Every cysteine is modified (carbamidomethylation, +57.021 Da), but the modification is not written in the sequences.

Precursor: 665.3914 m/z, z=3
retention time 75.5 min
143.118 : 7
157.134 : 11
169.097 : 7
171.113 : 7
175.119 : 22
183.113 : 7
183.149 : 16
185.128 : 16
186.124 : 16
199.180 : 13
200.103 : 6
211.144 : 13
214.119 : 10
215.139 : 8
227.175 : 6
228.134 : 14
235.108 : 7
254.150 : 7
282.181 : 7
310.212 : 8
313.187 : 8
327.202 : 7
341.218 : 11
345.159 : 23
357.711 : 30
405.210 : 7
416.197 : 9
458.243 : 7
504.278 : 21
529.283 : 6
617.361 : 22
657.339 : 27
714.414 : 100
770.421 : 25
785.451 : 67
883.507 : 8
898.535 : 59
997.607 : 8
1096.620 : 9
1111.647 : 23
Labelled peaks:
y1	175.119
y3	405.210
y4	504.278
y5	617.361
y6	714.414
y6^2	357.711
y7	785.451
y8	898.535
y9	997.607
y10	1111.647
b2	185.128
b3	345.159
b4	458.243
b5	529.283
b6	657.339
b7	770.421
b8	883.507
b10	1096.620
a2	157.134
internal AP	169.097
internal PI-CO	183.149
internal NV-CO	186.124
internal LI-CO	199.180
internal AQ	200.103
internal PI	211.144
internal NV	214.119
internal LI	227.175
internal IN	228.134
internal IAP	282.181
internal PIV	310.212
internal LAQ	313.187
internal INV	327.202
internal LIN	341.218
internal ACLA	416.197
Sequence: IACLAQLINVIAPIVTER (prob. 99%)
PTMs: only the fixed ones
Calculated mass: 1993.1394 Da
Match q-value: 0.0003
Observed mass: 1993.152 Da

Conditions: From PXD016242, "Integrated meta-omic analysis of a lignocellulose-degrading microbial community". The sample: organism: SEM1b microbial consortium (Ruminiclostridium thermocellum, Coprothermobacter proteolyticus, Methanothermobacter thermautotrophicus and others); material: cells from culture; medium: spruce cellulose medium; time: 23 h. Protease: trypsin. The spectra come from Q Exactive, and fragmentation was by HCD.